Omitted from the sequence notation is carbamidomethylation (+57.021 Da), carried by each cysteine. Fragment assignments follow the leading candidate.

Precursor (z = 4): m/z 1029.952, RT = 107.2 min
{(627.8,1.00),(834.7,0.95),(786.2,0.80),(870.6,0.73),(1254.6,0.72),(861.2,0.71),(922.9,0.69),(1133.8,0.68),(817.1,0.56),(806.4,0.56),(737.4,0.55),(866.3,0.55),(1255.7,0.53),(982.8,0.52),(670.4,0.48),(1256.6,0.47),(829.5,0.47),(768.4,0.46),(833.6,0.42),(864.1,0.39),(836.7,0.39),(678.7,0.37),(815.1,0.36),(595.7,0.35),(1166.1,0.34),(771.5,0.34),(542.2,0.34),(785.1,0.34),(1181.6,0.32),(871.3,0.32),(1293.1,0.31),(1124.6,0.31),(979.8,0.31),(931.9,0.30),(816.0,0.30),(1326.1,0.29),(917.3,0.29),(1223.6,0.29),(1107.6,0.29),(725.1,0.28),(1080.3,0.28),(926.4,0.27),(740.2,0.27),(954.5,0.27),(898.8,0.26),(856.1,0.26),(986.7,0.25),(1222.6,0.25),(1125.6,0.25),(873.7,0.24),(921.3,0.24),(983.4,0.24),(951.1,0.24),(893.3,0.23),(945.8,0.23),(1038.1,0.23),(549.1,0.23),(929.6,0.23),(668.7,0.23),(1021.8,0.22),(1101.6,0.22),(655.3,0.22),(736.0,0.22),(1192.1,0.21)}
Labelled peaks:
- 655.3: y5
- 768.4: y6
- 1254.6: y10
- 670.4: b6
- 806.4: b15^2
- 870.6: b16^2
- 954.5: b18^2
- 1133.8: b22^2
- 1255.7: y10 iso1
Best match: KEPDAEPAEGEEEEAQPAATDAPNGDLTPEM[Oxidation]ILSM[Oxidation]MDR, 0.45; or KEPDAEPAEGEEEEAQPAATDAPNGDLTPEM[Oxidation]ILSMM[Oxidation]DR, 0.45
Positional isomers that this scan does not fully resolve.

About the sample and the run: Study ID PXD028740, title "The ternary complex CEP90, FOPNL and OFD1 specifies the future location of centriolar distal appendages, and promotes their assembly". Organism: Homo sapiens. The sample: strain: HEK293 Flp-In T-REx; material: centrosome-nucleus complexes; extract: streptavidin pull-down (BioID). The peptides come from proteins digested with trypsin. Spectra from Orbitrap Fusion, fragmentation method CID. The fragment scans are low resolution (about ±0.5 m/z).